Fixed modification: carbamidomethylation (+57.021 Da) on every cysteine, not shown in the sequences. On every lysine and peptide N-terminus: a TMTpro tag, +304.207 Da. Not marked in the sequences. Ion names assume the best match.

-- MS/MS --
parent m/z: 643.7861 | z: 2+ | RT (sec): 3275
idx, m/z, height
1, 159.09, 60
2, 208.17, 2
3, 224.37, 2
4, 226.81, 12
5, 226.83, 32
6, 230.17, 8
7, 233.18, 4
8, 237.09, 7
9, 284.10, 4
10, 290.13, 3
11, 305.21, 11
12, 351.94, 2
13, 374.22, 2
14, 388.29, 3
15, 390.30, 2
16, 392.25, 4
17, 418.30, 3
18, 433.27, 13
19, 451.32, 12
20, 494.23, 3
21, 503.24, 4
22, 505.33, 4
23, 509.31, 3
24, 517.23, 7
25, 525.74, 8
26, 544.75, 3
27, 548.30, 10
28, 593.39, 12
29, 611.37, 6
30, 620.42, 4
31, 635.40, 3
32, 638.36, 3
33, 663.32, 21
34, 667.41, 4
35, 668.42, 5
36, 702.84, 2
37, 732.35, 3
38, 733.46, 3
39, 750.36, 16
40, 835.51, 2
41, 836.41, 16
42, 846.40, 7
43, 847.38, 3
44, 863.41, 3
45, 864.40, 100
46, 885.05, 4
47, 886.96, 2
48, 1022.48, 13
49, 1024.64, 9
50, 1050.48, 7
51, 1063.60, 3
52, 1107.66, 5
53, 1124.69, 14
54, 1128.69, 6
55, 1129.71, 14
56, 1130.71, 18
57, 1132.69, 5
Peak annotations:
237.09  y2
433.27  b1
548.30  b2
663.32  b3
750.36  b4
864.40  b5
1050.48  b6
732.35  b4-H2O
846.40  b5-H2O
847.38  b5-NH3
836.41  a5
1022.48  a6
159.09  imm(W)
305.21  whole tag
Peptide call: QDDSNWMS (0.98)
Elemental formula: C47[13C]7H80N12[15N]2O20S
Calculated mass: 1285.5570 Da
Mass error: +0.5 ppm
Explained intensity: 53%
Protein: Methylmalonate-semialdehyde dehydrogenase (mmsA, Q6MMT9)
Organism: Bdellovibrio bacteriovorus
Observed mass: 1285.558 Da
Order not shown by the fragments: M7-S8

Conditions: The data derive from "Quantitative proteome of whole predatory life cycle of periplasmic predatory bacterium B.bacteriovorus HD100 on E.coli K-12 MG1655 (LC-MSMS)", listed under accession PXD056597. The specimen is from Bdellovibrio bacteriovorus HD100. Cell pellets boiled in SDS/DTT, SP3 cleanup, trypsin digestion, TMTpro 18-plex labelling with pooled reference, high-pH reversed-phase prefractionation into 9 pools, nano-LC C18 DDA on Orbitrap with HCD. Recorded for this sample: strain: HD100 and K-12 MG1655; material: cell pellet; genotype: wild type; medium: Ca/HEPES buffer. Proteins were digested with trypsin. The experiment used Orbitrap Fusion Lumos as its mass spectrometer.